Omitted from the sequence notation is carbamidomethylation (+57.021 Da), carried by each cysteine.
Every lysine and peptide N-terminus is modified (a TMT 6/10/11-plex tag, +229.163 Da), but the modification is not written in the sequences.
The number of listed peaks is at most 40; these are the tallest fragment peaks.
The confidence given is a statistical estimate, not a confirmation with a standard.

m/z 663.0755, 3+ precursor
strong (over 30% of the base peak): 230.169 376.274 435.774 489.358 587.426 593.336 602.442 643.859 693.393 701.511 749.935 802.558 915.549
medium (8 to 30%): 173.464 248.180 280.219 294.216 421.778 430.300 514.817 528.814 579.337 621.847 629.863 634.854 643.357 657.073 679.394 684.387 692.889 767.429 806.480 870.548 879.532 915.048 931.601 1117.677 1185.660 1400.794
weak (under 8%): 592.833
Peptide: KPGEWETVLIK - 0.99
Formula: C85[13C]12H158N17[15N]3O23
Calculated monoisotopic mass: 1986.2122 Da
Error: -3.8 ppm
Protein match: Putative complex I protein (CTHT_0011940, G0S110)
Measured neutral mass: 1986.205 Da
Order not shown by the fragments: P2-E4
Assigned peaks:
- y1, 376.274
- y2, 489.358
- y3, 602.442
- y4, 701.511
- y5, 802.558
- y6, 931.601
- y7, 1117.677
- y10, 1400.794
- b1, 587.426
- b1^2, 294.216
- b4, 870.548
- b4^2, 435.774
- b5^2, 528.814
- b6, 1185.660
- b6^2, 593.336
- b7^2, 643.859
- b8^2, 693.393
- b9^2, 749.935
- b10^2, 806.480
- b7-H2O^2, 634.854
- b8-H2O^2, 684.387
- parent-H2O^3, 657.073
- intact tag, 230.169

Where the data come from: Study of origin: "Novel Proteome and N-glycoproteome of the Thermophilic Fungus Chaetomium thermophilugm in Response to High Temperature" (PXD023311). The origin of the sample is Thermochaetoides thermophila. Digest: trypsin. Fragment spectra were generated by HCD and measured on Q Exactive Plus.